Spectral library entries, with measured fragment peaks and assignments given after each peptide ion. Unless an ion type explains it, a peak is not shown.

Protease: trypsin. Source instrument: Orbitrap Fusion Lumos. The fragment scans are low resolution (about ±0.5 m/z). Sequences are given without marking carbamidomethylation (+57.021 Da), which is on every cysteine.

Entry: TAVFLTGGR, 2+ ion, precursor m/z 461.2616
173.09	22	b2
272.19	13	b3
289.26	6	y3
373.22	3	y4-NH3
390.21	27	y4
419.30	3	b4
485.30	2	y5-H2O
503.34	46	y5
632.40	4	y6-H2O
650.39	100	y6
672.36	3	b7-H2O
749.46	53	y7
820.55	5	y8
Reliability: 99%

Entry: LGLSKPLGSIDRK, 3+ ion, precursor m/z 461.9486
303.27	7	y2
418.37	12	y3
434.27	8	y8-H2O++
443.44	28	y8++
499.46	7	b5
507.41	13	y9++
551.02	24	y10++
579.46	7	b6-NH3
601.39	8	y5-NH3
607.59	20	y11++
618.45	10	y5
636.10	100	y12++
675.42	16	y6
885.55	84	y8
Reliability: 99%